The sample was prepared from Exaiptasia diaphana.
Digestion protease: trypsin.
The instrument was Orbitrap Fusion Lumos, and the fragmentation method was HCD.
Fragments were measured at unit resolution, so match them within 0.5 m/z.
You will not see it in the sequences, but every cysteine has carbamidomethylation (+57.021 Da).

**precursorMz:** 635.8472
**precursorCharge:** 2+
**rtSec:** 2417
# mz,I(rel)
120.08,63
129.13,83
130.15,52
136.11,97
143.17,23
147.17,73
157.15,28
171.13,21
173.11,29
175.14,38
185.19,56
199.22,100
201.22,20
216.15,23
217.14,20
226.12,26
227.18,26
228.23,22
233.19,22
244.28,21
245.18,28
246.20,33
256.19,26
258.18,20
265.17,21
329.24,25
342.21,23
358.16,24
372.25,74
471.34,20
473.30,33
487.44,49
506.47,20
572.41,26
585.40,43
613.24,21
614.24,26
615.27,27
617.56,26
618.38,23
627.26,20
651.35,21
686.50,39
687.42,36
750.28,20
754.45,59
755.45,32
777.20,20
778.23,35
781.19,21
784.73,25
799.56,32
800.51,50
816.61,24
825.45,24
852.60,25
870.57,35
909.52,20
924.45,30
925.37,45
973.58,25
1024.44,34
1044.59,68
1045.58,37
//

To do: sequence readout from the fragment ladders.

Precursor record: m/z 635.8472 | charge 2+ | neutral mass 1269.680 Da.

The y ladder begins at 19.018 (water plus a proton) and is read from the C-terminus:
y1 147.17: +128.15 = K/Q
y3 372.25: +225.08 = a mass that would fit K/Q + P
y4 473.30: +101.05 = T
y5 572.41: +99.11 = V
y6 687.42: +115.01 = D
y7 800.51: +113.09 = L/I
y9 1044.59: +244.08 = a mass that would fit D + E, or F + P, or L/I + M, or M(+15.99) + P
From: last y ion; to: whole peptide (MH+); difference: 226.10 = a mass that would fit E + P, or L/I + L/I

Stepping through the b ions from the N-terminus, beginning from a proton (1.007):
b2 227.18: +226.17 = a mass that would fit E + P, or L/I + L/I
b3 342.21: +115.03 = D
b4 471.34: +129.13 = E

Partial sequence: [226.17]DELDVT[225.08](K/Q). Mass does not tell L from I, so L stands for either.

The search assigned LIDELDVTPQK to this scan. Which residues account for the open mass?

226.17 Da is LI, whose residues add up to 226.168.
225.08 Da is PQ, whose residues add up to 225.111.
Total: 1269.682 Da calculated, 1269.680 Da from the precursor.

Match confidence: 99%
Identified fragments:
m/z 129.13: y1-H2O
m/z 147.17: y1
m/z 199.22: a2
m/z 227.18: b2
m/z 258.18: y2-NH3
m/z 342.21: b3
m/z 372.25: y3
m/z 471.34: b4
m/z 473.30: y4
m/z 572.41: y5
m/z 687.42: y6
m/z 800.51: y7
m/z 1044.59: y9
m/z 1045.58: y9 M+1